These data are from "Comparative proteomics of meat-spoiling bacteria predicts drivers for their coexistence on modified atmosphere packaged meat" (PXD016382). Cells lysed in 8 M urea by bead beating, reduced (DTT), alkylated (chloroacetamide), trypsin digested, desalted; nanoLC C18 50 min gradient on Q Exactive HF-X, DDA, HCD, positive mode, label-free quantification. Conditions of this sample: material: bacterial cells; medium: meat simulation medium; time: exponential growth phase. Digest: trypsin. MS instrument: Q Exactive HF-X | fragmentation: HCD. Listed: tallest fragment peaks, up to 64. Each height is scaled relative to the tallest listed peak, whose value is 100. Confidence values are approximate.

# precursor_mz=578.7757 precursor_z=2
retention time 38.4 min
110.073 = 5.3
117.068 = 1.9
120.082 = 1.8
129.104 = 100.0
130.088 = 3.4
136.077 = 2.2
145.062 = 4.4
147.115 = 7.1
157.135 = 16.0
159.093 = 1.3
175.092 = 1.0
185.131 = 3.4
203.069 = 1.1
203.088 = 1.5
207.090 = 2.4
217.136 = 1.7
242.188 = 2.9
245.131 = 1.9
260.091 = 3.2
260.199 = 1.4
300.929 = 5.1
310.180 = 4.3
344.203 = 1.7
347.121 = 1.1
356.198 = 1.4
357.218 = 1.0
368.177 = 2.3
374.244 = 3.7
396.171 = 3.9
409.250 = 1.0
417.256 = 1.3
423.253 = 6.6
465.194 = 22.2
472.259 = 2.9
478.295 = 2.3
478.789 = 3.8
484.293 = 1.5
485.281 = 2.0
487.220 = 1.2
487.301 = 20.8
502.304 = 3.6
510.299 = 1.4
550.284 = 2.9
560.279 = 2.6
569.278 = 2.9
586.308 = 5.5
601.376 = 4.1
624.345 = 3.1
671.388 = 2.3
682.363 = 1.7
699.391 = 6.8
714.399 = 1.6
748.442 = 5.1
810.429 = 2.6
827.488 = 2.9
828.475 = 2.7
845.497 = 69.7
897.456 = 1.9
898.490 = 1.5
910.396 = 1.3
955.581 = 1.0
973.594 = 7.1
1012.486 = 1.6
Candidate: SGDSWNTVYK
Estimated confidence: high, 90%
Theoretical neutral mass: 1155.5197 Da
Precursor mass error: +14.9 ppm
Bonds covered: 8 of 9
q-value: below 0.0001
Observed mass: 1155.537 Da
Fragment assignments:
147.115,y1
310.180,y2
409.250,y3
510.299,y4
624.345,y5
810.429,y6
897.456,y7
1012.486,y8
145.062,b2
260.091,b3
347.121,b4
129.104,y1-H2O
130.088,y1-NH3
117.068,a2
136.077,imm. Y
159.093,imm. W